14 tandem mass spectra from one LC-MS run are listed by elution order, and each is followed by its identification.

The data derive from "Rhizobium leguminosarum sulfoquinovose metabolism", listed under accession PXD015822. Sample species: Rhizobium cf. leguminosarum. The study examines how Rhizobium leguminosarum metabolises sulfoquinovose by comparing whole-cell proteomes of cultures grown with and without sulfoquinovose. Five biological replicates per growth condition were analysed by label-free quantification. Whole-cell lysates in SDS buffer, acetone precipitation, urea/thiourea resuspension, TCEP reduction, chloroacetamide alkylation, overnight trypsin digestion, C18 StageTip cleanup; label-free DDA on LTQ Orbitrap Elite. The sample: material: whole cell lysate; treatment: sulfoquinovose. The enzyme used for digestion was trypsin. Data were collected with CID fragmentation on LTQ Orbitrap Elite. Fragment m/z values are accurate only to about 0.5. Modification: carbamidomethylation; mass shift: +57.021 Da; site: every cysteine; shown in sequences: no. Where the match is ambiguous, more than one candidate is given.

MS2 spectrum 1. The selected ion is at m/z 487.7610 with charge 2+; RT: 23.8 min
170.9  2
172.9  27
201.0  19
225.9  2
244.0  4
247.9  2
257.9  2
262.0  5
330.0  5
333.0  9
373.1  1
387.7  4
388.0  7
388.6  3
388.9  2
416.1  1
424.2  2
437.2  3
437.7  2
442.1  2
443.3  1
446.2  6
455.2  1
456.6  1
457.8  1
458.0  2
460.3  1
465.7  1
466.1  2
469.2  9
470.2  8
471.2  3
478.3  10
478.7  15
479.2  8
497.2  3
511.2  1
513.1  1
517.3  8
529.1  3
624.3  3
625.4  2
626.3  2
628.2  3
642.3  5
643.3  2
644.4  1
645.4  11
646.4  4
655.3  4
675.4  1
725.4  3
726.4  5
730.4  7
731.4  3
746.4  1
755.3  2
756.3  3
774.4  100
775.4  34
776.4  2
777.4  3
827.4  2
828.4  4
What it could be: {"TVEQAIADK": "99%"}
Calculated monoisotopic mass: 973.5080 Da
Mass error: -0.6 ppm
Intensity explained: 70%
Fragment matches: 172.9 (a2); 201.0 (b2); 244.0 (y2-H2O); 262.0 (y2); 330.0 (b3); 333.0 (y3); 387.7 (y7++); 437.2 (y8++); 446.2 (y4); 458.0 (b4); 478.7 (prec-H2O++); 517.3 (y5); 529.1 (b5); 624.3 (b6-H2O); 628.2 (y6-NH3); 642.3 (b6); 643.3 (b6 isotope); 645.4 (y6); 646.4 (y6 isotope); 756.3 (y7-H2O); 774.4 (y7); 775.4 (y7 isotope); 828.4 (b8)

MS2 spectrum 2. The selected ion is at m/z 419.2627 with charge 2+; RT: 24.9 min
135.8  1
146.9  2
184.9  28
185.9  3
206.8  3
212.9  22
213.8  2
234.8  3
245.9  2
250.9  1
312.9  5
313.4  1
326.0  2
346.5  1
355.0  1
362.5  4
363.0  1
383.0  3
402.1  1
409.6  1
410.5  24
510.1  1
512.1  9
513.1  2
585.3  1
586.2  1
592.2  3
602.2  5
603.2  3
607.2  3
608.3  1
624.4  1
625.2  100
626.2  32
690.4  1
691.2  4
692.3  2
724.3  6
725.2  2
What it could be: {"LVLEHVK": "99%"}
Calculated monoisotopic mass: 836.5120 Da
Mass error: -1.4 ppm
Intensity explained: 77%
Fragment matches: 184.9 (a2); 212.9 (b2); 312.9 (y5++); 362.5 (y6++); 383.0 (y3); 512.1 (y4); 513.1 (y4 isotope); 592.2 (b5); 607.2 (y5-H2O); 625.2 (y5); 626.2 (y5 isotope); 691.2 (b6); 692.3 (b6 isotope); 724.3 (y6); 725.2 (y6 isotope)

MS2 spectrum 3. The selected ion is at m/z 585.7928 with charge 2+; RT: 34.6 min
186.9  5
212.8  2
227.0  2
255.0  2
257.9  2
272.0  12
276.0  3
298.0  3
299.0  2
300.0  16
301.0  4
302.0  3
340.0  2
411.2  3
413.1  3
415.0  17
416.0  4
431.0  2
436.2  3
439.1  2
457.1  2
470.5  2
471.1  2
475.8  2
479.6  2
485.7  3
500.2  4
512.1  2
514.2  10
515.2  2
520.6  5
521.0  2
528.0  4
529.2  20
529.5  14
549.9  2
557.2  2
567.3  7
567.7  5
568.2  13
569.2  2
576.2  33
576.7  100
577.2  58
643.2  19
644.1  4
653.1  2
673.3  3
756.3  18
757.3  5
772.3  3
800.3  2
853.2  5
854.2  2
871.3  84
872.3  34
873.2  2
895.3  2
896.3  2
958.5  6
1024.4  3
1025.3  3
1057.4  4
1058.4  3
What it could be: {"LWDIETHEK": "99%"}
Calculated monoisotopic mass: 1169.5717 Da
Mass error: -0.5 ppm
Intensity explained: 63%
Fragment matches: 272.0 (a2); 276.0 (y2); 300.0 (b2); 413.1 (y3); 415.0 (b3); 416.0 (b3 isotope); 436.2 (y7++); 500.2 (a4); 514.2 (y4); 515.2 (y4 isotope); 528.0 (b4); 529.2 (y8++); 576.7 (prec-H2O++); 643.2 (y5); 644.1 (y5 isotope); 756.3 (y6); 757.3 (y6 isotope); 853.2 (y7-H2O); 871.3 (y7); 872.3 (y7 isotope); 895.3 (b7); 1024.4 (b8); 1057.4 (y8)

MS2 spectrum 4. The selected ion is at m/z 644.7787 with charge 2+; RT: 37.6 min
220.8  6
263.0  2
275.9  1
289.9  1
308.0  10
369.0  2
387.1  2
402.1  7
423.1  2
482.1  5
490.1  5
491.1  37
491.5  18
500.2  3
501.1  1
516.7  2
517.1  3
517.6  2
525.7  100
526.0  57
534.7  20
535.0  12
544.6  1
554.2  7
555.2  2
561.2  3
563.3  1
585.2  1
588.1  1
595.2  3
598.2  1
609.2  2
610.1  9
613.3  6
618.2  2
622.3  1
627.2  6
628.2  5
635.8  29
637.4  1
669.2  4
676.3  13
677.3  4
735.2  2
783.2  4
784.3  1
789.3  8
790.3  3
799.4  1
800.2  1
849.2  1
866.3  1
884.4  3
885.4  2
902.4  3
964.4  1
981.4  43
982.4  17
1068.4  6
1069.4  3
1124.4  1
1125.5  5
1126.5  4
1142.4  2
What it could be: {"YGSPTNDMFEK": "99%"}
Calculated monoisotopic mass: 1287.5442 Da
Mass error: -1.0 ppm
Intensity explained: 59%
Fragment matches: 308.0 (b3); 423.1 (y3); 482.1 (y8-H2O++); 491.1 (y8++); 525.7 (y9-H2O++); 534.7 (y9++); 554.2 (y4); 555.2 (y4 isotope); 635.8 (prec-H2O++); 669.2 (y5); 735.2 (b7); 783.2 (y6); 784.3 (y6 isotope); 884.4 (y7); 885.4 (y7 isotope); 981.4 (y8); 982.4 (y8 isotope); 1068.4 (y9); 1069.4 (y9 isotope); 1142.4 (b10)

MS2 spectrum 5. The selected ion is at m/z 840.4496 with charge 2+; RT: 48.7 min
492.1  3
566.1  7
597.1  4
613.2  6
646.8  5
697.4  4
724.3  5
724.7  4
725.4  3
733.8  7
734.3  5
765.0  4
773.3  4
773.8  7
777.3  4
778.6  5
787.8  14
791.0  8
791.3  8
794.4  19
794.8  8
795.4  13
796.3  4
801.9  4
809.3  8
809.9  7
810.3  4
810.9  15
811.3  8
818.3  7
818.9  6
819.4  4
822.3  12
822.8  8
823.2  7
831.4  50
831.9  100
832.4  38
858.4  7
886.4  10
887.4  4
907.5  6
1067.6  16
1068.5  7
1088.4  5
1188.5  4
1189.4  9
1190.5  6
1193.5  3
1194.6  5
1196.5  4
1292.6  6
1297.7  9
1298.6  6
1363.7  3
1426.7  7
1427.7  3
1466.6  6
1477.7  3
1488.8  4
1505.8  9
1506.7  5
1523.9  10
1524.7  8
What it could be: {"RPETECLPPLVAAAR": "99%"}
Calculated monoisotopic mass: 1678.8825 Da
Mass error: +1.3 ppm
Intensity explained: 43%
Fragment matches: 613.2 (b5); 697.4 (y7); 773.3 (b6); 794.4 (y8); 831.9 (prec-H2O++); 858.4 (a7); 886.4 (b7); 887.4 (b7 isotope); 907.5 (y9); 1067.6 (y10); 1068.5 (y10 isotope); 1193.5 (b10); 1196.5 (y11); 1292.6 (b11); 1297.7 (y12); 1298.6 (y12 isotope); 1363.7 (b12); 1426.7 (y13); 1427.7 (y13 isotope); 1488.8 (b14-NH3); 1505.8 (b14); 1523.9 (y14); 1524.7 (y14 isotope)

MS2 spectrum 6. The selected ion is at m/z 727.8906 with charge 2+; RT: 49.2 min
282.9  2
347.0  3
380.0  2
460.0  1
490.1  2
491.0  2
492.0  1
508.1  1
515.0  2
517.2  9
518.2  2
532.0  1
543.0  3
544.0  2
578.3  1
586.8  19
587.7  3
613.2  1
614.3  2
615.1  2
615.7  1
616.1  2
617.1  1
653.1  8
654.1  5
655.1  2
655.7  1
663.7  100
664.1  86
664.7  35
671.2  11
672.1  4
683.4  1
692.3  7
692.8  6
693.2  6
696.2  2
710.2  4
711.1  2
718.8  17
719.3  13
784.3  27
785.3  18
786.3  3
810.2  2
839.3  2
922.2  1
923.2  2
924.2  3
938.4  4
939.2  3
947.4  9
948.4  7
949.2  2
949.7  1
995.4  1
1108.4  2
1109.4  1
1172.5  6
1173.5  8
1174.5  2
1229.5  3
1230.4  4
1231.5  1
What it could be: {"AGPGPQYPAVGLATR": "99%"}
Calculated monoisotopic mass: 1453.7678 Da
Mass error: -0.8 ppm
Intensity explained: 53%
Fragment matches: 347.0 (y3); 490.1 (b6-H2O); 517.2 (y5); 518.2 (y5 isotope); 586.8 (y11++); 653.1 (b7-H2O); 663.7 (y13++); 671.2 (b7); 672.1 (b7 isotope); 692.3 (y14++); 718.8 (prec-H2O++); 784.3 (y8); 785.3 (y8 isotope); 839.3 (b9); 938.4 (b10); 939.2 (b10 isotope); 947.4 (y9); 995.4 (b11); 1108.4 (b12); 1109.4 (b12 isotope); 1172.5 (y11); 1229.5 (y12)

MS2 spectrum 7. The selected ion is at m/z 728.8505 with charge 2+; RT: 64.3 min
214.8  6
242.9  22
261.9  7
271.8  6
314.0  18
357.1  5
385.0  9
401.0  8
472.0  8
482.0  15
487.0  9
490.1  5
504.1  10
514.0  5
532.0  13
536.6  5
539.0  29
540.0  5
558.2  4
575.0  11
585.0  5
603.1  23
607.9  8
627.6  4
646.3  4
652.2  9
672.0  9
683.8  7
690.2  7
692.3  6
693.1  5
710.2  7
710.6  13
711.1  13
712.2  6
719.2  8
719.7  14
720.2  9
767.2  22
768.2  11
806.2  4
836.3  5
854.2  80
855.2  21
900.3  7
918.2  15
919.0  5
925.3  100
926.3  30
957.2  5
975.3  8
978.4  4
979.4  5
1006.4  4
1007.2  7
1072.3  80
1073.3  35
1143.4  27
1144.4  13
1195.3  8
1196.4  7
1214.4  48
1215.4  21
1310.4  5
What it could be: {"LEAAFASDLGGYDK": "99%"}
Calculated monoisotopic mass: 1455.6882 Da
Mass error: -1.2 ppm
Intensity explained: 82%
Fragment matches: 214.8 (a2); 242.9 (b2); 261.9 (y2); 314.0 (b3); 357.1 (a4); 385.0 (b4); 482.0 (y4); 504.1 (a5); 514.0 (b5-H2O); 532.0 (b5); 536.6 (y10++); 539.0 (y5); 540.0 (y5 isotope); 575.0 (a6); 585.0 (b6-H2O); 603.1 (b6); 652.2 (y6); 672.0 (y13++ or b7-H2O); 690.2 (b7); 719.7 (prec-H2O++); 767.2 (y7); 768.2 (y7 isotope); 836.3 (y8-H2O); 854.2 (y8); 855.2 (y8 isotope); 900.3 (b9-H2O); 918.2 (b9); 925.3 (y9); 926.3 (y9 isotope); 957.2 (b10-H2O); 975.3 (b10); 1072.3 (y10); 1073.3 (y10 isotope); 1143.4 (y11); 1144.4 (y11 isotope); 1195.3 (b12); 1214.4 (y12); 1215.4 (y12 isotope); 1310.4 (b13)

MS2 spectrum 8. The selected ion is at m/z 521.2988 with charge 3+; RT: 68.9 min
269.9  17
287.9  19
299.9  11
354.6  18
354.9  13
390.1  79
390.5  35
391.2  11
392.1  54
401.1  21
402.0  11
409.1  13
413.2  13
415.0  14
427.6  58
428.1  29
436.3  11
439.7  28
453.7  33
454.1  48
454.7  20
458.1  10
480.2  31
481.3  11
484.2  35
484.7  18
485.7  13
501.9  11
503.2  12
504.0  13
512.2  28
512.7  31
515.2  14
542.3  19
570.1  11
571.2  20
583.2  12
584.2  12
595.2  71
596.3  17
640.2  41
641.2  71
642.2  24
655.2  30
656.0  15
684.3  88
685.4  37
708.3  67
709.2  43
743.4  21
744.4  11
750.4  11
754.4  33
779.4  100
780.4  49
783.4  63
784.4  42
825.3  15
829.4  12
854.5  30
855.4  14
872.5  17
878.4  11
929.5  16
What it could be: {"KLEAELVAIDGIYK": "99%"}
Calculated monoisotopic mass: 1560.8763 Da
Mass error: -1.1 ppm
Intensity explained: 47%
Fragment matches: 390.1 (y7++); 392.1 (b7++); 427.6 (b8++); 439.7 (y8++); 480.2 (y4); 481.3 (y4 isotope); 484.2 (b9++); 571.2 (b5); 595.2 (y5); 684.3 (b6); 685.4 (b6 isotope); 708.3 (y6); 779.4 (y7); 780.4 (y7 isotope); 783.4 (b7); 854.5 (b8); 855.4 (b8 isotope); 878.4 (y8)

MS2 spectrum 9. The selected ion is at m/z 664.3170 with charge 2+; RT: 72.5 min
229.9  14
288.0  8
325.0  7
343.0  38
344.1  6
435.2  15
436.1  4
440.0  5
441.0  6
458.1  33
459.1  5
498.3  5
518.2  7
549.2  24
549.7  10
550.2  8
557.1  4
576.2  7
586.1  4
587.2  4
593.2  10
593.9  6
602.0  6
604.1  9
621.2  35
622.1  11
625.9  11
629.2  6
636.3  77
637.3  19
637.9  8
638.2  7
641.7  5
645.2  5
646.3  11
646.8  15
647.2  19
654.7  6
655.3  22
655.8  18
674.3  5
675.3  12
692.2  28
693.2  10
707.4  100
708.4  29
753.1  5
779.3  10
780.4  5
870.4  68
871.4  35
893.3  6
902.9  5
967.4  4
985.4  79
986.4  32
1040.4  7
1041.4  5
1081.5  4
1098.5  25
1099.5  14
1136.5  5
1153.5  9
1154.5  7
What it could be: {"NDLDYASNFLR": "99%"}
Calculated monoisotopic mass: 1326.6204 Da
Mass error: -0.7 ppm
Intensity explained: 81%
Fragment matches: 288.0 (y2); 325.0 (b3-H2O); 343.0 (b3); 435.2 (y3); 436.1 (y3 isotope); 440.0 (b4-H2O); 441.0 (b4-NH3); 458.1 (b4); 459.1 (b4 isotope); 549.2 (y4); 549.7 (y9++); 593.2 (a5); 604.1 (b5-NH3); 621.2 (b5); 622.1 (b5 isotope); 636.3 (y5); 637.3 (y5 isotope); 655.3 (prec-H2O++); 674.3 (b6-H2O); 675.3 (b6-NH3); 692.2 (b6); 693.2 (b6 isotope); 707.4 (y6); 708.4 (y6 isotope); 779.3 (b7); 780.4 (b7 isotope); 870.4 (y7); 871.4 (y7 isotope); 893.3 (b8); 967.4 (y8-H2O); 985.4 (y8); 986.4 (y8 isotope); 1040.4 (b9); 1041.4 (b9 isotope); 1081.5 (y9-NH3); 1098.5 (y9); 1099.5 (y9 isotope); 1136.5 (b10-NH3); 1153.5 (b10); 1154.5 (b10 isotope)

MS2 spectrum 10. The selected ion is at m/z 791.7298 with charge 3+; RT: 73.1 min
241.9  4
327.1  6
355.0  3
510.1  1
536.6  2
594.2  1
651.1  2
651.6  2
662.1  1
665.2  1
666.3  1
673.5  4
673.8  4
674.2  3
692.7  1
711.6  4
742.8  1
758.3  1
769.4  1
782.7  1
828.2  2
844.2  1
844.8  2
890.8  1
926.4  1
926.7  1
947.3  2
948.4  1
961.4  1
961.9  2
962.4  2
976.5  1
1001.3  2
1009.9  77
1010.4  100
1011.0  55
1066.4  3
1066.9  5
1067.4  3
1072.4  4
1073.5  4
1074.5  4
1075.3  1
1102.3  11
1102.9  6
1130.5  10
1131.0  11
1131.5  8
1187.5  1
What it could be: {"IGALPAYTAAEKDPFYAGDQFK": "99%"}
Calculated monoisotopic mass: 2372.1689 Da
Mass error: -0.5 ppm
Intensity explained: 41%
Fragment matches: 241.9 (b3); 327.1 (a4); 355.0 (b4); 673.8 (y18+++); 961.9 (y17++); 1010.4 (y18++); 1066.9 (y19++); 1072.4 (y9); 1102.3 (y20++); 1131.0 (y21++)

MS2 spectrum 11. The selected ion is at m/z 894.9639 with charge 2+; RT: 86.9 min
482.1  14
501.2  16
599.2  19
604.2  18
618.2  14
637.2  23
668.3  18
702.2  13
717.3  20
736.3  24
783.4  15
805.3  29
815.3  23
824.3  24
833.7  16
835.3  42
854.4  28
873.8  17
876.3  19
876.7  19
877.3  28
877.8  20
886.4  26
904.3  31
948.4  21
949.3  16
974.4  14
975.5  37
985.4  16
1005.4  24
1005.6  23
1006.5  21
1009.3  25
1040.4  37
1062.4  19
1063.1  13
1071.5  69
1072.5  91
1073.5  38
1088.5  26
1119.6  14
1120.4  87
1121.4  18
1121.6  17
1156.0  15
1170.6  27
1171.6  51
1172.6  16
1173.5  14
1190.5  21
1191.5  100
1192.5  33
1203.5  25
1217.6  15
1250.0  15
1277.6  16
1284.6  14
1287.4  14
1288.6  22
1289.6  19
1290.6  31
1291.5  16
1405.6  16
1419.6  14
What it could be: {"EAGLEVANGIVVDEFAR": "90%"}
Calculated monoisotopic mass: 1787.9054 Da
Mass error: +4.4 ppm
Intensity explained: 15%
Fragment matches: 482.1 (b5-H2O); 599.2 (b6); 637.2 (y5); 736.3 (y6); 824.3 (b9-NH3); 835.3 (y7); 948.4 (y8); 949.3 (y8 isotope); 1005.4 (y9); 1119.6 (y10); 1190.5 (y11)

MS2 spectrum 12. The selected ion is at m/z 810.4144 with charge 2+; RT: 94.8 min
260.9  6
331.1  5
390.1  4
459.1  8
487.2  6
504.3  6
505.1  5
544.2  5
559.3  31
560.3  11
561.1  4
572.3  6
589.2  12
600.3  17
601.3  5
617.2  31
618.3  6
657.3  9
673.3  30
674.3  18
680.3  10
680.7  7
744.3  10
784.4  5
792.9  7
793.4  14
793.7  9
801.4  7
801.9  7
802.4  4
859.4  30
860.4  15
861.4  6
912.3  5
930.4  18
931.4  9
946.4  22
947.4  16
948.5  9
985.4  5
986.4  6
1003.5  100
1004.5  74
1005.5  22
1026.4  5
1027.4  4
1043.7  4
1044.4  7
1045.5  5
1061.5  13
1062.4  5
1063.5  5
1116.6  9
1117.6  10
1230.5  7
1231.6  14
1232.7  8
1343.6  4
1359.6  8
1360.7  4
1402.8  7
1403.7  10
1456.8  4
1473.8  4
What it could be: {"FLENLGSWNPMLAK": "99%"}
Calculated monoisotopic mass: 1618.8177 Da
Mass error: -2.2 ppm
Intensity explained: 75%
Fragment matches: 331.1 (y3); 390.1 (b3); 487.2 (b4-NH3); 504.3 (b4); 559.3 (y5); 560.3 (y5 isotope); 589.2 (a5); 600.3 (b5-NH3); 601.3 (b5-NH3 isotope); 617.2 (b5); 618.3 (b5 isotope); 657.3 (b6-NH3); 673.3 (y6); 674.3 (b6); 680.3 (y12++); 744.3 (b7-NH3); 801.4 (prec-H2O++); 859.4 (y7); 860.4 (y7 isotope); 930.4 (b8-NH3); 931.4 (b8-NH3 isotope); 946.4 (y8); 947.4 (b8); 948.5 (b8 isotope); 985.4 (y9-H2O); 986.4 (y9-NH3); 1003.5 (y9); 1004.5 (y9 isotope); 1044.4 (b9-NH3); 1045.5 (b9-NH3 isotope); 1061.5 (b9); 1062.4 (b9 isotope); 1116.6 (y10); 1230.5 (y11); 1359.6 (y12); 1360.7 (y12 isotope)

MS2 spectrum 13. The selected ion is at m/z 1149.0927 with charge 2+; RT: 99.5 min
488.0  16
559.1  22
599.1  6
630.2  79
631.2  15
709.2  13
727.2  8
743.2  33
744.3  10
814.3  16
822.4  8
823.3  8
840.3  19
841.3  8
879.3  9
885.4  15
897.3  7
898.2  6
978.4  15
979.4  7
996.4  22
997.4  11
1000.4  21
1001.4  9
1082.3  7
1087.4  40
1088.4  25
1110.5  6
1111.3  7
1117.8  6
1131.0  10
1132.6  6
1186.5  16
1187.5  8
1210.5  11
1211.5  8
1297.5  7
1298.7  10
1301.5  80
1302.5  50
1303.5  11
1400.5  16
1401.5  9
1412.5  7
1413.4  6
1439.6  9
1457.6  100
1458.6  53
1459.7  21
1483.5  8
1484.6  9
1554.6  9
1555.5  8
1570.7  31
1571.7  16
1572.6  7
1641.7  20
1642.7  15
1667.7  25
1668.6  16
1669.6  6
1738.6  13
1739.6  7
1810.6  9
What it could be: {"EVADLQALGVDVSDAAIAAQQGR": "99%"}
Calculated monoisotopic mass: 2296.1659 Da
Mass error: +2.2 ppm
Intensity explained: 87%
Fragment matches: 488.0 (y4); 559.1 (y5); 630.2 (y6); 631.2 (y6 isotope); 709.2 (b7-H2O); 727.2 (b7); 743.2 (y7); 744.3 (y7 isotope); 814.3 (y8); 840.3 (b8); 841.3 (b8 isotope); 879.3 (b9-H2O); 885.4 (y9); 897.3 (b9); 978.4 (b10-H2O); 996.4 (b10); 997.4 (b10 isotope); 1000.4 (y10); 1001.4 (y10 isotope); 1087.4 (y11); 1088.4 (y11 isotope); 1111.3 (b11); 1186.5 (y12); 1187.5 (y12 isotope); 1210.5 (b12); 1211.5 (b12 isotope); 1297.5 (b13); 1301.5 (y13); 1302.5 (y13 isotope); 1400.5 (y14); 1401.5 (y14 isotope); 1412.5 (b14); 1413.4 (b14 isotope); 1439.6 (y15-H2O); 1457.6 (y15); 1458.6 (y15 isotope); 1483.5 (b15); 1554.6 (b16); 1555.5 (b16 isotope); 1570.7 (y16); 1571.7 (y16 isotope); 1641.7 (y17); 1642.7 (y17 isotope); 1667.7 (b17); 1668.6 (b17 isotope); 1738.6 (b18); 1739.6 (b18 isotope)

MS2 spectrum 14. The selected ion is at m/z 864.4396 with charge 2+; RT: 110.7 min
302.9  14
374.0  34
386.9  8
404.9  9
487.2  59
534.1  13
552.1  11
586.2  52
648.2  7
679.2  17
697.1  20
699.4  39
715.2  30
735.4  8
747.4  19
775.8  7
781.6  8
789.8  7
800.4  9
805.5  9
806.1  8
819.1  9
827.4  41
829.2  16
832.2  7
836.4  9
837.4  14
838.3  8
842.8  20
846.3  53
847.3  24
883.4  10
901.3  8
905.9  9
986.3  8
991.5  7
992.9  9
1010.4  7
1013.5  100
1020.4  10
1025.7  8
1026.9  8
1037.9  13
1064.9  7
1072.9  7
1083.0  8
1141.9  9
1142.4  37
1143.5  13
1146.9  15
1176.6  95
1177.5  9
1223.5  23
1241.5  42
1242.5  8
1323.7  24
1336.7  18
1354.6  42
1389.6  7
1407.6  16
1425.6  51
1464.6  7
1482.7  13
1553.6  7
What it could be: {"DTTSFYWQIVLAGAR": "99%"}
Calculated monoisotopic mass: 1726.8679 Da
Mass error: -1.9 ppm
Intensity explained: 67%
Fragment matches: 374.0 (y4); 386.9 (b4-H2O); 404.9 (b4); 487.2 (y5); 534.1 (b5-H2O); 552.1 (b5); 586.2 (y6); 697.1 (b6-H2O); 699.4 (y7); 715.2 (b6); 747.4 (y13-H2O++); 827.4 (y8); 901.3 (b7); 1013.5 (y9); 1142.4 (b9); 1143.5 (b9 isotope); 1176.6 (y10); 1177.5 (y10 isotope); 1223.5 (b10-H2O); 1241.5 (b10); 1242.5 (b10 isotope); 1323.7 (y11); 1354.6 (b11); 1407.6 (b12-H2O); 1425.6 (b12); 1464.6 (b13-H2O); 1482.7 (b13); 1553.6 (b14)